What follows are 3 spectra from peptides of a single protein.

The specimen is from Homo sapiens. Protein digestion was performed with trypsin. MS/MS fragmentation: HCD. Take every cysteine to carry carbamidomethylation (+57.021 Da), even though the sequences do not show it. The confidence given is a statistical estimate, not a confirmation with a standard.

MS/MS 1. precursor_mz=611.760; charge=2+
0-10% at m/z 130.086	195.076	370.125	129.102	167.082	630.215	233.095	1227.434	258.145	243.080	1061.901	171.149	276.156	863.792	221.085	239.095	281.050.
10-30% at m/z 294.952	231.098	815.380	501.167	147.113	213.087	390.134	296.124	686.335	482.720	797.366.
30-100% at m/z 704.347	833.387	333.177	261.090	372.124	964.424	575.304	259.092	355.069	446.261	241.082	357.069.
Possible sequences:
- EEMEEELGEK [99%]
Interpreted peaks:
147.113,y(1)
276.156,y(2)
333.177,y(3)
446.261,y(4)
575.304,y(5)
704.347,y(6)
833.387,y(7)
964.424,y(8)
482.720,y(8)^2
259.092,b(2)
390.134,b(3)
129.102,y(1)-18
130.086,y(1)-17
258.145,y(2)-18
686.335,y(6)-18
815.380,y(7)-18
241.082,b(2)-18
372.124,b(3)-18
501.167,b(4)-18
630.215,b(5)-18
231.098,a(2)
233.095,internal-EM-28
243.080,internal-EM-18
261.090,internal-EM

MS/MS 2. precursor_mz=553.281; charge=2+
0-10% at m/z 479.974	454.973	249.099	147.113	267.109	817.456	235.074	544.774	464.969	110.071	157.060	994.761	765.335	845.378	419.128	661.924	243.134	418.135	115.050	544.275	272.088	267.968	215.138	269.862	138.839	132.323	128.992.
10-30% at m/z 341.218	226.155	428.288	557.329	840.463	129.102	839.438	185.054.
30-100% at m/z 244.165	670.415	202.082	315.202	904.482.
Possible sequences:
- SNSM(ox)LELAPK [99%]
Interpreted peaks:
147.113,y(1)
244.165,y(2)
315.202,y(3)
428.288,y(4)
557.329,y(5)
670.415,y(6)
817.456,y(7)
904.482,y(8)
202.082,b(2)
129.102,y(1)-18
226.155,y(2)-18
185.054,b(2)-17
272.088,b(3)-17
418.135,b(4)-18
845.378,b(8)-17
544.275,precursor-18^2
544.774,precursor-17^2
215.138,internal-LE-28
235.074,internal-SM(ox)
243.134,internal-LE

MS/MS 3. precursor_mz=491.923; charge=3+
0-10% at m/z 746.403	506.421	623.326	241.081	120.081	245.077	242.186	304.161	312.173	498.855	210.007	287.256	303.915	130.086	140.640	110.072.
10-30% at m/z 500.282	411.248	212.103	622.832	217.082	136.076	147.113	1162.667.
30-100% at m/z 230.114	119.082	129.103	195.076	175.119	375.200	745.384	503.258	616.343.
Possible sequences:
- TQEELKELQAER [99%]
Interpreted peaks:
175.119,y(1)
304.161,y(2)
375.200,y(3)
503.258,y(4)
616.343,y(5)
745.384,y(6)
622.832,y(10)^2
230.114,b(2)
212.103,b(2)-18
242.186,internal-LK

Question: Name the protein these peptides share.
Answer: Cingulin (CGN, Q9P2M7).

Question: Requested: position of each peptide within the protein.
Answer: SNSMLELAPK (153-162), EEMEEELGEK (597-606), TQEELKELQAER (637-648).

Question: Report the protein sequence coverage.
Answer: 32 out of 1203 residues (3%).